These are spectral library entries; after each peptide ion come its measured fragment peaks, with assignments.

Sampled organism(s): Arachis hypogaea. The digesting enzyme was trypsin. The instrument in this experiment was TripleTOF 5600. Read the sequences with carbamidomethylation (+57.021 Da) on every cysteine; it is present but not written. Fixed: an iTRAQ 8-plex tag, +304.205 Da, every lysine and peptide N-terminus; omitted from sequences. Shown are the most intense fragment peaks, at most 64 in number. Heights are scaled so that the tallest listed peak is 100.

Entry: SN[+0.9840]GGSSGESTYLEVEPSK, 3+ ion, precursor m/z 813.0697
136.0774 81 immonium Y
143.1032 19
145.1045 19
161.1129 11
176.1140 10
187.0694 19
201.1184 11
201.1816 40
201.1955 19
203.1871 20
215.1325 12
219.1953 36
221.1933 15
227.1141 14
229.1157 20
233.1353 14
243.1327 22
249.1637 11
255.0923 13
305.2088 23
318.2077 13 y3++
323.2176 20
392.2517 26 b1
410.2454 11
419.2460 30
451.3181 28 y1
451.3369 13
458.3134 24
482.2162 12
507.2646 62 b2
538.3535 24 y2
548.3609 30
567.2448 13
576.2498 17
621.2972 17
622.3235 10
635.3898 100
635.4278 21
708.3260 10
746.4143 19
746.4459 13 y4-H2O
764.4378 39 y4
795.3464 15
795.4055 11
802.4376 9
834.3853 15 b7-H2O
852.3951 20 b7
863.4775 10
863.5286 9 y5
981.4225 25
982.4080 11
982.4537 9
992.5408 12 y6
1050.4106 13
1068.4849 19 b9
1151.4973 36 b10-H2O
1151.5311 26
1169.4739 11
1169.5374 19 b10
1170.5199 14
1332.5483 15
1379.5724 13
1623.9264 16
1996.0612 17
P(correct): 90%